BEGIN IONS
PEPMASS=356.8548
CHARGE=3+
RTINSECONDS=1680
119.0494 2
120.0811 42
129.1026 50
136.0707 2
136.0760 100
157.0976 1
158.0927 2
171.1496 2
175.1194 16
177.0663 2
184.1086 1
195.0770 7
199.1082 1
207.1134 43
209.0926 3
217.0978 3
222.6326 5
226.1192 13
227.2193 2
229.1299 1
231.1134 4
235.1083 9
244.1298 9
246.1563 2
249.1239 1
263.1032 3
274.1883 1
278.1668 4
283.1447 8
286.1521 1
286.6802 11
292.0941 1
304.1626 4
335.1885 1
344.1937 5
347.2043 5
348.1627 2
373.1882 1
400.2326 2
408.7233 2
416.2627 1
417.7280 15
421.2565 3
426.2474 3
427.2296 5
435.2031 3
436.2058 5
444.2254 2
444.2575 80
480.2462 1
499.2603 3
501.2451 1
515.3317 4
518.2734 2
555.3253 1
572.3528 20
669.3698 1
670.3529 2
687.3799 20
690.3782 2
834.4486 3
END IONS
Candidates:
* AYFDKPTAR [99%]
Elemental formula: C49H73N13O14; Calculated monoisotopic mass: 1067.5400 Da; Error: +2.4 ppm; Cleavages seen: 8 of 8; Precursor neutral mass: 1067.543 Da; Cleavage: one end was not made by the enzyme
What each peak is: 120.08 immonium F; 136.08 immonium Y; 158.09 y1-NH3; 175.12 y1; 199.11 internal PT; 207.11 a2; 217.10 b2-H2O; 222.63 y4 2+; 229.13 y2-NH3; 235.11 b2; 244.13 internal DK; 246.16 y2; 263.10 internal FD; 278.17 y5-NH3 2+; 286.68 y5 2+; 335.19 y6-H2O 2+; 344.19 y6 2+; 347.20 y3; 408.72 y7-H2O 2+; 417.73 y7 2+; 426.25 y4-H2O; 427.23 y4-NH3; 444.26 y4; 499.26 y8 2+; 555.33 y5-NH3; 572.35 y5; 669.37 y6-H2O; 670.35 y6-NH3; 687.38 y6; 834.45 y7

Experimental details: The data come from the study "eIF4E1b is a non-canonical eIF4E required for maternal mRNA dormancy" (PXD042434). Sample source (organism): Danio rerio. Protease used: trypsin. MS2 fragmentation method: HCD.